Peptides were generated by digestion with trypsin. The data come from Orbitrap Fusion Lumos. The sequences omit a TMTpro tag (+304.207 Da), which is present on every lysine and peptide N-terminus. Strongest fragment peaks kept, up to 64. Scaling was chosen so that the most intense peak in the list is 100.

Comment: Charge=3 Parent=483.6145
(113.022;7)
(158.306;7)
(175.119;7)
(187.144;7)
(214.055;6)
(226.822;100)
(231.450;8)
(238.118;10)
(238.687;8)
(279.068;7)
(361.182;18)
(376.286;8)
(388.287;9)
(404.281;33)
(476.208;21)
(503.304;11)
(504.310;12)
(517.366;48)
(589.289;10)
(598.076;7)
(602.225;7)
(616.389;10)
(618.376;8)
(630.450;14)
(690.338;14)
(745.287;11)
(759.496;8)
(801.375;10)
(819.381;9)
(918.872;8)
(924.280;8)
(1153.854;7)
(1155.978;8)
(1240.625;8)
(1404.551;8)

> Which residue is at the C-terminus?
Arginine (R)

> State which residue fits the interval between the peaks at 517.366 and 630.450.
gap=113.084; residue=leucine or isoleucine (L/I); residue mass=113.084

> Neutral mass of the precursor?
From (m/z − 1.00728) × 3 we get 1447.822 Da.

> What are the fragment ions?
175.119 = y(1); 361.182 = y(3); 476.208 = y(4); 589.289 = y(5); 690.338 = y(6); 819.381 = y(7); 404.281 = b(1); 517.366 = b(2); 630.450 = b(3); 759.496 = b(4); 801.375 = y(7)-H2O; 376.286 = a(1)

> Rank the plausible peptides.
  VIIETLDGER 99%

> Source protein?
UvrABC system protein A (uvrA, A0A162GB96), residues 237 to 246; it is shared, with other genes numbering 1.